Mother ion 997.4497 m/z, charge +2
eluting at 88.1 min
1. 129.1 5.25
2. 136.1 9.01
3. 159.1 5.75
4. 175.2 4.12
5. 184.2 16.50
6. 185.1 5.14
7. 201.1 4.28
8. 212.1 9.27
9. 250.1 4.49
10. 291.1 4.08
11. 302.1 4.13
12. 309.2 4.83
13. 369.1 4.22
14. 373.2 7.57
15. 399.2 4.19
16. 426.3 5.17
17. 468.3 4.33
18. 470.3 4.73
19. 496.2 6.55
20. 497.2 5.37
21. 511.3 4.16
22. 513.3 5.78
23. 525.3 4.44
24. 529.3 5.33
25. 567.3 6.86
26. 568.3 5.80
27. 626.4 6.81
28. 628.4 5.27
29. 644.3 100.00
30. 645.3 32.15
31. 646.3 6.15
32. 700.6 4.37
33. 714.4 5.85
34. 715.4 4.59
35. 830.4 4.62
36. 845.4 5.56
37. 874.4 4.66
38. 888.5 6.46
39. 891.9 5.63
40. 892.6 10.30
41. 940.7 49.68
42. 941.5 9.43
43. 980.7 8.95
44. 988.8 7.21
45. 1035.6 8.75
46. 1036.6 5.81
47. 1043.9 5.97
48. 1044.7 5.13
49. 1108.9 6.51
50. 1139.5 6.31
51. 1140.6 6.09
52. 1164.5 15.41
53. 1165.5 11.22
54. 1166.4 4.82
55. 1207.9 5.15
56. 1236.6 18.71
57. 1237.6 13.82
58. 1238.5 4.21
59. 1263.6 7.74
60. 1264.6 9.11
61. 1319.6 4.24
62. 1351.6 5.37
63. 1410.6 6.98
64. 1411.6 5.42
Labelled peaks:
644.3 y6
940.7 y17^2
645.3 y6 M+1
184.2 a2
1164.5 y10
1165.5 y10 M+1
212.1 b2
1035.6 y9
1263.6 y11
373.2 y4-H2O
1410.6 y12
567.3 b6-NH3
626.4 y6-H2O
496.2 b5-NH3
888.5 y8
714.4 b7-NH3
1036.6 y9 M+1
513.3 b5
1411.6 y12 M+1
529.3 y5-H2O
309.2 b3
830.4 b8
Sequence: NPPGFAFVEFEDPRDAAD (99%)
PTMs: none
Elemental formula: C90H124N22O30
Theoretical neutral mass: 1992.8854 Da
Error: -0.3 ppm
Source protein: Serine/arginine-rich splicing factor 3 (Srsf3, P84104)
Position in protein: 44-61
Observed mass: 1992.885 Da
Residues the ladder does not order: G4-F5, E11-D12, P13-D18

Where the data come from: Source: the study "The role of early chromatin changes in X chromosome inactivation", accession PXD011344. The sample was prepared from Mus musculus. The sample: strain: TX1072 female embryonic stem cell line or derived clone; material: embryonic stem cell nuclear extract; extract: anti-FLAG immunoprecipitation, on-bead digest. Digest: trypsin. Instrument used: Orbitrap Fusion. Fragmentation used: HCD. Low-resolution MS/MS; allow 0.5 m/z on fragment masses.